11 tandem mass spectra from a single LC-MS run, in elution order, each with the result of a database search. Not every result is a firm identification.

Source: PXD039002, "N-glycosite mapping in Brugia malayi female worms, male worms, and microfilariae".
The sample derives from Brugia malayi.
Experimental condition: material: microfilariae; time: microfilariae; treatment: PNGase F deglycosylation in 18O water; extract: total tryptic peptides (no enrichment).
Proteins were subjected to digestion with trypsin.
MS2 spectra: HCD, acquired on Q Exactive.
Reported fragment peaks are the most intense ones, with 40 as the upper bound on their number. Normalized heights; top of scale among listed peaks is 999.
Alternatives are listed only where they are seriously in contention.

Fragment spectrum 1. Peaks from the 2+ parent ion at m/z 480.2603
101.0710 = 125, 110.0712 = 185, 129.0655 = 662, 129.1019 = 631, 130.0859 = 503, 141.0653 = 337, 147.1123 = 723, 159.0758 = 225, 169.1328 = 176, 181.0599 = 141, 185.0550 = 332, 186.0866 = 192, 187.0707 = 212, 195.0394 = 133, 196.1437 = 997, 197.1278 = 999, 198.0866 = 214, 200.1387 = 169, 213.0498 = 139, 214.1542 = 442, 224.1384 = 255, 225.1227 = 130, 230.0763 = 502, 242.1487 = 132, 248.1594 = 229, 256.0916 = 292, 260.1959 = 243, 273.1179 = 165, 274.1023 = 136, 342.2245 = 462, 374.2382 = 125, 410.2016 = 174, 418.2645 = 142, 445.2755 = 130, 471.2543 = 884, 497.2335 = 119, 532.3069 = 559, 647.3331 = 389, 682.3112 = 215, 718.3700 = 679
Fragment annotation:
m/z 101.0710: a_1
m/z 129.1019: y_1-H2O
m/z 130.0859: y_1-NH3
m/z 141.0653: int. SA-H2O
m/z 147.1123: y_1
m/z 159.0758: int. SA
m/z 186.0866: int. AN
m/z 187.0707: int. AD
m/z 214.1542: a_2
m/z 224.1384: b_2-H2O
m/z 225.1227: b_2-NH3
m/z 242.1487: b_2
m/z 256.0916: int. ADS-H2O
m/z 260.1959: y_2
m/z 273.1179: int. SAN
m/z 274.1023: int. ADS
m/z 374.2382: y_3
m/z 410.2016: b_4-H2O
m/z 445.2755: y_4
m/z 471.2543: prec-H2O++
m/z 497.2335: b_5-H2O
m/z 532.3069: y_5
m/z 647.3331: y_6
m/z 682.3112: b_7-H2O
m/z 718.3700: y_7
Sequence: QIADSANIK
Confidence in the match: high
Formula: C40H70N12O15
Error: -2.4 ppm

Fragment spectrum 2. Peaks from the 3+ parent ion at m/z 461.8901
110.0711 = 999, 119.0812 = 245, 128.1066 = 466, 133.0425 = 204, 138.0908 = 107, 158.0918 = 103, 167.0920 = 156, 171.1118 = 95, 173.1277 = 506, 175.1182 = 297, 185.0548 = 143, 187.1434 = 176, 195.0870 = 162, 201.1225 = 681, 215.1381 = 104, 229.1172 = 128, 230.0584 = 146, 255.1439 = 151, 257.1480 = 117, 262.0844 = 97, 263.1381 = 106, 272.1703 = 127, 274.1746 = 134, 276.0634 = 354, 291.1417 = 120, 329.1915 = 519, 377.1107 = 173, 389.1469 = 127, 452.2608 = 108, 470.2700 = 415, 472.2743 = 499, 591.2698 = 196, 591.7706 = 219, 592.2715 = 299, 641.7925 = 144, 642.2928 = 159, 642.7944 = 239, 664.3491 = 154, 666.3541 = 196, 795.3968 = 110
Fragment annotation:
m/z 110.0711: immonium H
m/z 133.0425: immonium C(cam)
m/z 158.0918: y_1-NH3
m/z 167.0920: int. GH-CO
m/z 173.1277: a_2
m/z 175.1182: y_1
m/z 195.0870: int. GH
m/z 201.1225: b_2
m/z 229.1172: int. DL
m/z 255.1439: y_2-NH3
m/z 262.0844: int. TC(cam)
m/z 272.1703: y_2
m/z 276.0634: int. C(cam)D
m/z 377.1107: int. TC(cam)D
m/z 389.1469: int. C(cam)DL
m/z 452.2608: y_4-H2O
m/z 470.2700: y_4
m/z 591.2698: y_10++
m/z 591.7706: y_10++ M+1
m/z 592.2715: y_10++ M+2
m/z 641.7925: y_11++
m/z 642.2928: y_11++ M+1
m/z 642.7944: y_11++ M+2
m/z 664.3491: y_6
Sequence: VTC(cam)DLEGHPTPR isolated at M+2
Confidence in the match: high
Formula: C57H92N18O20S

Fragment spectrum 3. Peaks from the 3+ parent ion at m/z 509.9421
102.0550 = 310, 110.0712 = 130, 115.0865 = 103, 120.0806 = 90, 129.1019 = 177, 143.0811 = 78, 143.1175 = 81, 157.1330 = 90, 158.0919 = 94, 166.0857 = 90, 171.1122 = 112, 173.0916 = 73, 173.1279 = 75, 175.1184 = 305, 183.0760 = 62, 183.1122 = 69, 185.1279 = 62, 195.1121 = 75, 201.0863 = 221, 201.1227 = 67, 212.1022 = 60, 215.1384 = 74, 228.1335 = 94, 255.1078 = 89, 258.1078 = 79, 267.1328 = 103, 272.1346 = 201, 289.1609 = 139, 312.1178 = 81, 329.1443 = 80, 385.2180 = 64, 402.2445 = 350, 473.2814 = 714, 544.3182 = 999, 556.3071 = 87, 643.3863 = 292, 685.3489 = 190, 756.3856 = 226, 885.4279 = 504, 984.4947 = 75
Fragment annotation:
m/z 102.0550: immonium E
m/z 115.0865: int. AA-CO
m/z 120.0806: immonium F
m/z 143.0811: int. AA
m/z 143.1175: int. VA-CO
m/z 157.1330: int. AL-CO
m/z 158.0919: y_1-NH3
m/z 171.1122: int. VA
m/z 173.0916: int. AE-CO
m/z 175.1184: y_1
m/z 183.0760: int. Q(-nh3)A
m/z 185.1279: int. AL
m/z 201.0863: int. AE
m/z 228.1335: int. LN
m/z 272.1346: y_2-NH3
m/z 289.1609: y_2
m/z 312.1178: int. Q(-nh3)AE
m/z 385.2180: y_3-NH3
m/z 402.2445: y_3
m/z 473.2814: y_4
m/z 544.3182: y_5
m/z 556.3071: b_5
m/z 643.3863: y_6
m/z 685.3489: b_6
m/z 756.3856: b_7
m/z 885.4279: b_8
m/z 984.4947: b_9
Sequence: ILFQ(-nh3)AEAEVAALNR
Confidence in the match: medium

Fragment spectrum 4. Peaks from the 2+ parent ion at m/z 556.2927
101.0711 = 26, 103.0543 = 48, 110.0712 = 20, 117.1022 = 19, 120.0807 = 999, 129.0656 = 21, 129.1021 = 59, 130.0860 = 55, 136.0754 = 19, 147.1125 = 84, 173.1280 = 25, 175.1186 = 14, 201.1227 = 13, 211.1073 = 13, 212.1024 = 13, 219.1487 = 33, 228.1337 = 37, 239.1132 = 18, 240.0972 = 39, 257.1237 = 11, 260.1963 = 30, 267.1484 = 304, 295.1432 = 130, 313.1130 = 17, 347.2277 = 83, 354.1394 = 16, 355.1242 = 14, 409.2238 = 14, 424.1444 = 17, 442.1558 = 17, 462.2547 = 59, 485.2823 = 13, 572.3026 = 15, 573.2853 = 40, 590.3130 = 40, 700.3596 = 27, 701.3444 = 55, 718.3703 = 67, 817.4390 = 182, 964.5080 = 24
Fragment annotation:
m/z 101.0711: immonium Q
m/z 120.0807: immonium F
m/z 129.1021: y_1-H2O
m/z 130.0860: y_1-NH3
m/z 147.1125: y_1
m/z 173.1280: int. SL-CO
m/z 201.1227: int. SL
m/z 228.1337: int. VQ
m/z 257.1237: int. QQ
m/z 260.1963: y_2
m/z 267.1484: a_2
m/z 295.1432: b_2
m/z 347.2277: y_3
m/z 409.2238: y_7++
m/z 462.2547: y_4
m/z 572.3026: y_5-H2O
m/z 573.2853: y_5-NH3
m/z 590.3130: y_5
m/z 700.3596: y_6-H2O
m/z 701.3444: y_6-NH3
m/z 718.3703: y_6
m/z 817.4390: y_7
m/z 964.5080: y_8
Sequence: FFVQQN(deam)SLK
Confidence in the match: high
Formula: C52H78N12O15
Error: -0.1 ppm

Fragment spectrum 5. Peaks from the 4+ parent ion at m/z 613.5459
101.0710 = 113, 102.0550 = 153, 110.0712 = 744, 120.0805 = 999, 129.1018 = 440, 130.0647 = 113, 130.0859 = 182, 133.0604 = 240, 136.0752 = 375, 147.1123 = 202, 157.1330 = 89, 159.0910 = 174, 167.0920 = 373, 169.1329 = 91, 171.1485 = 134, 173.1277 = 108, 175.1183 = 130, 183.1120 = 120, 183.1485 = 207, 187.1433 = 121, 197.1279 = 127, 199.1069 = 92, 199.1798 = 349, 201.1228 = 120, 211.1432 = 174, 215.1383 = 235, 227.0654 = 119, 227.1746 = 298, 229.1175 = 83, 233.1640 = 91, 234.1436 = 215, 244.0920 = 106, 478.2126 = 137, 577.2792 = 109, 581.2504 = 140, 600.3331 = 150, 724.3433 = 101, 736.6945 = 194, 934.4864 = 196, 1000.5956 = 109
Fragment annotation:
m/z 101.0710: immonium Q
m/z 102.0550: immonium E
m/z 110.0712: immonium H
m/z 120.0805: immonium F
m/z 129.1018: y_1-H2O
m/z 130.0859: y_1-NH3
m/z 147.1123: y_1
m/z 159.0910: immonium W
m/z 173.1277: int. IS-CO
m/z 183.1120: int. IS-H2O
m/z 183.1485: int. IP-CO
m/z 201.1228: int. IS
m/z 211.1432: int. IP
m/z 227.0654: b_2-NH3
m/z 229.1175: int. DI
m/z 234.1436: y_2
m/z 244.0920: b_2
m/z 478.2126: y_4
m/z 577.2792: y_5
m/z 724.3433: y_6
m/z 736.6945: y_19+++
m/z 934.4864: y_8
Sequence: DQSGSH(cam)ISPWHDIPLFVDESK
Confidence in the match: very low
Other candidates: DQSGSHISPWH(cam)DIPLFVDESK [very low]

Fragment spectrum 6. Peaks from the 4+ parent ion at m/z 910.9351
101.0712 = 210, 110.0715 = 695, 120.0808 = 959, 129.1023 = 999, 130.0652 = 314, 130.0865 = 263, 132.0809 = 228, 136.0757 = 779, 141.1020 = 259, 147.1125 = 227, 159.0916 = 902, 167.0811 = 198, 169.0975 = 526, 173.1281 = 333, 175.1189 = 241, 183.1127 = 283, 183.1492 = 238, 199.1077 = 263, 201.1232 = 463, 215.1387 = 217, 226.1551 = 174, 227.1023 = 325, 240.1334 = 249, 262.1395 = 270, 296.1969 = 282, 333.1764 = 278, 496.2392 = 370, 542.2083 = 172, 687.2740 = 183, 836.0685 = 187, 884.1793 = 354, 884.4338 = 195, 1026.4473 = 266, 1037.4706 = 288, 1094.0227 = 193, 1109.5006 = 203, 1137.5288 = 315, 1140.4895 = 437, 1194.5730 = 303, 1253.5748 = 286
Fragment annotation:
m/z 101.0712: immonium Q
m/z 110.0715: immonium H
m/z 129.1023: y_1-H2O
m/z 130.0865: y_1-NH3
m/z 136.0757: immonium Y
m/z 147.1125: y_1
m/z 159.0916: immonium W
m/z 173.1281: a_2
m/z 183.1127: b_2-H2O
m/z 199.1077: int. PE-CO
m/z 201.1232: b_2
m/z 226.1551: int. KP
m/z 227.1023: int. PE
m/z 262.1395: y_2
m/z 296.1969: b_3-H2O
m/z 333.1764: y_3
m/z 496.2392: y_4
m/z 542.2083: int. PEEDA
m/z 687.2740: int. PSSDYH
m/z 1026.4473: y_8
m/z 1109.5006: y_28+++
m/z 1137.5288: b_20++
m/z 1140.4895: y_9
m/z 1253.5748: y_10
Sequence: LSLPSSDYHYNVDKPEEDALIINDTWQYADK isolated at M+1
Confidence in the match: fairly high
Formula: C163H239N39O56

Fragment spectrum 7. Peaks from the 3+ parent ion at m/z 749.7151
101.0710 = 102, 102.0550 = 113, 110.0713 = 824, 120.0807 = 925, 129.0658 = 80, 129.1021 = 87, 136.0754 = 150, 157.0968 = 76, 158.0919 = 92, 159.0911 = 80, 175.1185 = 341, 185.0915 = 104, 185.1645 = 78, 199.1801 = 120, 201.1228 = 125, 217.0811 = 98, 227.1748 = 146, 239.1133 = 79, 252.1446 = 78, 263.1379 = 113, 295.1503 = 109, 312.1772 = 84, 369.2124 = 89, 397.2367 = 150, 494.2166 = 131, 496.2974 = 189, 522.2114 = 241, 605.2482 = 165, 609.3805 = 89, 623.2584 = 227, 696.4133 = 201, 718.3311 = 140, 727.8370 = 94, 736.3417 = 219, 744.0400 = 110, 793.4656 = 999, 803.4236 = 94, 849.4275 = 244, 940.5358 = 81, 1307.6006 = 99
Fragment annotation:
m/z 101.0710: immonium Q
m/z 102.0550: immonium E
m/z 110.0713: immonium H
m/z 120.0807: immonium F
m/z 129.0658: int. GA
m/z 157.0968: int. PS-CO
m/z 158.0919: y_1-NH3
m/z 175.1185: y_1
m/z 185.0915: int. PS
m/z 199.1801: int. LL-CO
m/z 201.1228: int. LS
m/z 217.0811: int. SE
m/z 227.1748: int. LL
m/z 239.1133: int. HT
m/z 295.1503: y_2-NH3
m/z 312.1772: y_2
m/z 369.2124: int. PSIA
m/z 397.2367: y_7++
m/z 494.2166: a_5
m/z 496.2974: y_4
m/z 522.2114: b_5
m/z 605.2482: b_6-H2O
m/z 609.3805: y_5
m/z 623.2584: b_6
m/z 696.4133: y_6
m/z 718.3311: b_7-H2O
m/z 727.8370: b_13++
m/z 736.3417: b_7
m/z 744.0400: prec-NH3+++
m/z 793.4656: y_7
m/z 849.4275: b_8
m/z 940.5358: y_8
m/z 1307.6006: b_12
Sequence: C(pyrocam)GALHTLLSEQNFPSIAIHR
Confidence in the match: medium

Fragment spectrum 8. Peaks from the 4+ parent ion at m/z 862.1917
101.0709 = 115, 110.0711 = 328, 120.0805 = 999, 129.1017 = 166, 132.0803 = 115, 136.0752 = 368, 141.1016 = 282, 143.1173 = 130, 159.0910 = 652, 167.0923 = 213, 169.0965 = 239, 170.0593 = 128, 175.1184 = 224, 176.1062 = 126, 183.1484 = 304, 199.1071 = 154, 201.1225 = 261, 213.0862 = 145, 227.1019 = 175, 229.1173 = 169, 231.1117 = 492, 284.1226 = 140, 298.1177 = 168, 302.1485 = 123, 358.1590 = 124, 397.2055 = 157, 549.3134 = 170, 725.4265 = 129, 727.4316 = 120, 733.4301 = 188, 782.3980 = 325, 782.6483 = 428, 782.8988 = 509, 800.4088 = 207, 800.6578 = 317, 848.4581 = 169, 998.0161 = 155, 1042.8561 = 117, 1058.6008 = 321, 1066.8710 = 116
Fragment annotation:
m/z 101.0709: immonium Q
m/z 110.0711: immonium H
m/z 120.0805: immonium F
m/z 159.0910: immonium W
m/z 175.1184: y_1
m/z 231.1117: b_2-H2O
m/z 284.1226: int. PEG
m/z 302.1485: b_3-H2O
m/z 397.2055: int. PIDA
m/z 549.3134: y_5
m/z 733.4301: y_7
m/z 782.3980: y_28++++
m/z 782.6483: y_28++++ M+1
m/z 782.8988: y_28++++ M+2
m/z 848.4581: y_8
m/z 1042.8561: y_28+++
m/z 1058.6008: y_10
Sequence: FTAPAGQC(cam)PIIH(cam)PDWEKPEGVPIDAIIFGGR
Confidence in the match: very low
Other candidates: FTAPAGQC(cam)PIIHPDWEK(cam)PEGVPIDAIIFGGR [very low]

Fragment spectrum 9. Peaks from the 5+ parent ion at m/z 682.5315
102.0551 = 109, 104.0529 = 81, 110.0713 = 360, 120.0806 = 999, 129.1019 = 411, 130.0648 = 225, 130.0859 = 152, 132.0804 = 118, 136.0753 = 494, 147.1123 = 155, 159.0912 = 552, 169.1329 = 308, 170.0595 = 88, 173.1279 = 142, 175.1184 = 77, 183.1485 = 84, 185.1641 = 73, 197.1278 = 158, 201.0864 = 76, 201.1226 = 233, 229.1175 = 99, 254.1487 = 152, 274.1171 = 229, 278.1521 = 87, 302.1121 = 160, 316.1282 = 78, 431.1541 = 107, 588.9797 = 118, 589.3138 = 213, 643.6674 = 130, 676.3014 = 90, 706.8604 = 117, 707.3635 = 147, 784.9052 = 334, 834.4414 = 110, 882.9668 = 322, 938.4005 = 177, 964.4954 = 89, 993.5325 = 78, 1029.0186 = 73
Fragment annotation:
m/z 102.0551: immonium E
m/z 104.0529: immonium M
m/z 110.0713: immonium H
m/z 120.0806: immonium F
m/z 129.1019: y_1-H2O
m/z 130.0859: y_1-NH3
m/z 136.0753: immonium Y
m/z 147.1123: y_1
m/z 159.0912: immonium W
m/z 169.1329: int. PV-CO
m/z 197.1278: int. PV
m/z 201.0864: int. AE
m/z 201.1226: int. DL-CO
m/z 229.1175: int. DL
m/z 254.1487: int. PVG
m/z 274.1171: int. DW-CO
m/z 278.1521: y_2
m/z 302.1121: int. DW
m/z 316.1282: int. WE
m/z 431.1541: int. DWE
m/z 588.9797: y_16+++
m/z 589.3138: y_16+++ M+1
m/z 676.3014: b_6
m/z 706.8604: y_12++
m/z 707.3635: y_12++ M+1
m/z 784.9052: y_14++
m/z 834.4414: y_15++
m/z 882.9668: y_16++
m/z 938.4005: b_8
m/z 964.4954: y_17++
m/z 1029.0186: y_18++
Sequence: KNNFDGFDLDWEYPVGVAEEH(cam)AKLVEAMK
Confidence in the match: very low
Other candidates: KNNFDGFDLDWEYPVGVAEEHAK(cam)LVEAMK [very low]

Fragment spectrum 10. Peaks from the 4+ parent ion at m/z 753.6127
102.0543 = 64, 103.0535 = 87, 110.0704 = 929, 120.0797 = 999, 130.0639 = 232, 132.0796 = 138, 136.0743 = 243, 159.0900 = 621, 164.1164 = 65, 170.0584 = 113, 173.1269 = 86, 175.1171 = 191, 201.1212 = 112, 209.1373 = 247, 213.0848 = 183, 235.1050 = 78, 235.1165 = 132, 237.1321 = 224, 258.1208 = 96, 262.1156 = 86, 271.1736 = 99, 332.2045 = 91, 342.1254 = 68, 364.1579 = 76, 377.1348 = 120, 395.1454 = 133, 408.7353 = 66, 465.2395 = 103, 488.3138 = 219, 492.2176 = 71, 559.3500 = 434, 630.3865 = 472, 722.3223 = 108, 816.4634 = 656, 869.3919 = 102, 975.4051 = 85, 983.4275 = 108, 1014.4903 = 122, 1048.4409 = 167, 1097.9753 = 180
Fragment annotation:
m/z 102.0543: immonium E
m/z 110.0704: immonium H
m/z 120.0797: immonium F
m/z 159.0900: immonium W
m/z 173.1269: int. SI-CO
m/z 175.1171: y_1
m/z 201.1212: int. SI
m/z 209.1373: int. HV-CO
m/z 213.0848: int. PD
m/z 235.1165: int. PH
m/z 237.1321: int. HV
m/z 258.1208: int. WA
m/z 262.1156: int. FN
m/z 271.1736: y_2-NH3
m/z 342.1254: int. PDE
m/z 364.1579: int. PEH
m/z 377.1348: b_3-H2O
m/z 395.1454: b_3
m/z 408.7353: y_7++
m/z 465.2395: int. HVLD
m/z 488.3138: y_4
m/z 492.2176: b_8++
m/z 559.3500: y_5
m/z 630.3865: y_6
m/z 722.3223: b_6
m/z 816.4634: y_7
m/z 869.3919: b_7
m/z 983.4275: b_8
m/z 1014.4903: y_17++
m/z 1048.4409: b_17++
m/z 1097.9753: b_18++
Sequence: C(cam)PHVLDFNPDEPEHFNFVWAASILR isolated at M+1
Confidence in the match: fairly high
Formula: C139H196N36O38S

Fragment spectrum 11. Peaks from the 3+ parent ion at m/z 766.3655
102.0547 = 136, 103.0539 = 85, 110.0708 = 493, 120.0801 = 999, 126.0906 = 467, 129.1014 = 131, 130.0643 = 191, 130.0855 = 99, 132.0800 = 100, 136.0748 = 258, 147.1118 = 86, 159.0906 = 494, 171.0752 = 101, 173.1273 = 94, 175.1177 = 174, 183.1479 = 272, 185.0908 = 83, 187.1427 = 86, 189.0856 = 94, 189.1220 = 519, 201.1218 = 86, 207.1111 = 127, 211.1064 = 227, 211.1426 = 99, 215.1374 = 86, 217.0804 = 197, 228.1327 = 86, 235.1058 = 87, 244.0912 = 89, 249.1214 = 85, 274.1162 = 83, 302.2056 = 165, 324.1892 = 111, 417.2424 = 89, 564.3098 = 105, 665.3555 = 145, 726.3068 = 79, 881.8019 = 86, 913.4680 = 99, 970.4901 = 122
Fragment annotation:
m/z 102.0547: immonium E
m/z 110.0708: immonium H
m/z 120.0801: immonium F
m/z 159.0906: immonium W
m/z 175.1177: y_1
m/z 417.2424: y_3
m/z 564.3098: y_4
m/z 665.3555: y_5
m/z 913.4680: y_7
m/z 970.4901: y_8
Sequence: ANWEHFWLNEGFTTFLER
Confidence in the match: fairly high
Formula: C109H145N27O29
Error: +2.0 ppm